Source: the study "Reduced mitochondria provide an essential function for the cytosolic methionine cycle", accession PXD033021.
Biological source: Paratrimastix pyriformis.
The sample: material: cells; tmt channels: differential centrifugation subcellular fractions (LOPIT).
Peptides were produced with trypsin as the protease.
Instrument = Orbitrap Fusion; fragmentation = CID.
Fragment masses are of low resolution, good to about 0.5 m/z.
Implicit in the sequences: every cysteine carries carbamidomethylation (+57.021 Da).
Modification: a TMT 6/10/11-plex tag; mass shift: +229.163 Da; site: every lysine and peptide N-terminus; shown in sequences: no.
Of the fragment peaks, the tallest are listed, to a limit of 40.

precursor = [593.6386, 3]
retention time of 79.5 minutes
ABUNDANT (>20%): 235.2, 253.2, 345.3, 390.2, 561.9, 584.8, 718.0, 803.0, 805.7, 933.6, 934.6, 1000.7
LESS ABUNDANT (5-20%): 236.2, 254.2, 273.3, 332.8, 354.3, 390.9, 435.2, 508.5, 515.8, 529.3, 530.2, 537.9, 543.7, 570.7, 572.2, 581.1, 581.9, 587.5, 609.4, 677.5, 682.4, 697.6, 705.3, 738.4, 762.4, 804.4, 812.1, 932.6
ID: DYRDPVVSWQER, probability 0.99
Modified residues: only the fixed ones
Monoisotopic mass: 1777.8950 Da
Bond coverage: 8 of 11
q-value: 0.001
Protein: Clathrin heavy chain (PAPYR_3055, A0ABQ8UVL9)
Taxon: Paratrimastix pyriformis
Residues whose order the peaks leave open: P5-V6, S8-Q10
Explained peaks:
b(3)++ 332.8
b(1) 345.3
b(4)++ 390.2
b(2) 508.5
b(7)-NH3++ or b(7)-H2O++ 529.3
b(7)++ 537.9
y(5) 705.3
y(11)++ 718.0
b(10)++ 738.4
b(4)-NH3 762.4
b(11)++ 803.0
y(6) 804.4
y(8) 1000.7